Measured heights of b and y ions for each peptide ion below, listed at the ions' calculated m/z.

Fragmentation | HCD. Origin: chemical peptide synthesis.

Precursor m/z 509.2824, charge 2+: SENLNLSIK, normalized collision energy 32
- 147.113 | 19 y1
- 217.082 | 59 b2
- 260.197 | 11 y2
- 331.125 | 15 b3
- 347.229 | 27 y3
- 444.209 | 2 b4
- 460.313 | 17 y4
- 558.252 | 1 b5
- 574.356 | 38 y5
- 687.440 | 29 y6
- 801.483 | 100 y7
- 930.525 | 3 y8

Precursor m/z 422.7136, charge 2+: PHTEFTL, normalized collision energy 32
- 132.102 | 84 y1
- 233.108 | 3 b4^2+
- 233.150 | 23 y2
- 235.119 | 100 b2
- 336.167 | 14 b3
- 357.166 | 3 b6^2+
- 465.209 | 46 b4
- 612.278 | 30 b5
- 713.325 | 5 b6

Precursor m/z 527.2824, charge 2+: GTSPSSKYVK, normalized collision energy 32
- 147.113 | 33 y1
- 159.076 | 13 b2
- 246.181 | 5 y2
- 356.205 | 5 y6^2+
- 404.732 | 100 y7^2+
- 409.245 | 6 y3
- 448.248 | 64 y8^2+
- 537.340 | 5 y4
- 624.372 | 11 y5
- 711.404 | 29 y6
- 808.456 | 69 y7
- 895.488 | 22 y8
- 907.452 | 11 b9

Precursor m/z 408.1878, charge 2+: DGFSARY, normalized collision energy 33
- 173.056 | 7 b2
- 182.081 | 3 y1
- 322.164 | 2 y5^2+
- 338.182 | 4 y2
- 409.219 | 19 y3
- 496.251 | 100 y4
- 643.320 | 16 y5
- 700.341 | 5 y6

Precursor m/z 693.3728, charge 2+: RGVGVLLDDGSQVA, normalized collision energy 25
- 189.123 | 37 y2
- 313.198 | 8 b3
- 317.182 | 6 y3
- 405.745 | 3 b8^2+
- 463.259 | 3 b9^2+
- 469.288 | 35 b5
- 491.769 | 14 b10^2+
- 535.285 | 21 b11^2+
- 582.372 | 33 b6
- 599.315 | 69 b12^2+
- 648.849 | 100 b13^2+
- 691.289 | 11 y7
- 695.456 | 56 b7
- 804.373 | 6 y8
- 810.483 | 33 b8
- 917.457 | 7 y9
- 925.510 | 9 b9
- 982.532 | 21 b10
- 1069.564 | 21 b11
- 1197.622 | 78 b12

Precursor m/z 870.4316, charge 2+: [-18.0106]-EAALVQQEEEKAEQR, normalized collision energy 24
- 175.119 | 18 y1
- 303.178 | 45 y2
- 367.198 | 100 b4
- 432.220 | 32 y3
- 466.266 | 73 b5
- 503.257 | 38 y4
- 573.773 | 8 y9^2+
- 594.325 | 12 b6
- 631.352 | 36 y5
- 637.802 | 45 y10^2+
- 687.336 | 71 y11^2+
- 722.383 | 11 b7
- 743.878 | 27 y12^2+
- 760.395 | 16 y6
- 779.397 | 14 y13^2+
- 851.426 | 9 b8
- 889.437 | 25 y7
- 1018.480 | 33 y8
- 1146.539 | 57 y9
- 1274.597 | 62 y10
- 1308.643 | 13 b12
- 1373.666 | 19 y11
- 1437.686 | 18 b13

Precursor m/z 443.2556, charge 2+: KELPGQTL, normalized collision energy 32
- 132.102 | 85 y1
- 233.150 | 77 y2
- 234.644 | 4 b4^2+
- 258.145 | 19 b2
- 263.155 | 7 b5^2+
- 371.229 | 100 b3
- 468.282 | 8 b4
- 525.303 | 32 b5
- 653.362 | 60 b6
- 754.409 | 20 b7